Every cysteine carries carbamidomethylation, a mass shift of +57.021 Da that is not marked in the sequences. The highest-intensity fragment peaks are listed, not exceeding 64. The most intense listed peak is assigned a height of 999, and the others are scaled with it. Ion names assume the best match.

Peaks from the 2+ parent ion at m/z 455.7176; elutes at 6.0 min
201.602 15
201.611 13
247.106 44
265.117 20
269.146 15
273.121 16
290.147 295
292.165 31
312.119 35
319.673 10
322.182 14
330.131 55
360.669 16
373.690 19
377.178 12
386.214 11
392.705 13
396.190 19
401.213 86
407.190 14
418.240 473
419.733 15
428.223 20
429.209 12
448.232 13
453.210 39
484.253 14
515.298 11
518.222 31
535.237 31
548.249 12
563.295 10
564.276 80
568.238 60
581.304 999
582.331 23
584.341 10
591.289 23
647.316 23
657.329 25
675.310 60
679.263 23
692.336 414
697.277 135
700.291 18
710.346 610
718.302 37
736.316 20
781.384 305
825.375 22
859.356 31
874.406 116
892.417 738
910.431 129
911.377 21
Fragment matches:
y2-NH3: 273.12
y2: 290.15
internal-YK: 292.17
b3-H2O: 312.12
b3: 330.13
y3-NH3: 401.21
internal-YKD: 407.19
y3: 418.24
y4-H2O: 563.30
y4-NH3: 564.28
y4: 581.30
y5-H2O: 692.34
y5: 710.35
b6-H2O: 718.30
b6: 736.32
y6: 781.38
parent: 910.43
Candidate: EAEYKDR
Conf.: 0.99
Runners-up: none
Modified residues: none | Chemical formula: C38H59N11O15 | Monoisotopic mass: 909.4192 Da | Mass error: +1.6 ppm | Share of listed intensity explained: 67% | Bonds covered: 6 of 6 | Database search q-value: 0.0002 | From protein: Propionyl-CoA carboxylase beta chain (CCNA_02054, A0A0H3CB02) | Position in protein: 454-460 | Organism: Caulobacter vibrioides | Precursor neutral mass: 909.421 Da

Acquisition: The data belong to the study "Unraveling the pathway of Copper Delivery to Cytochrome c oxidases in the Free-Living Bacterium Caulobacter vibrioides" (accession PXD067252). Derived from Caulobacter vibrioides NA1000. Protease for the digest: trypsin. Instrument of acquisition: timsTOF Pro.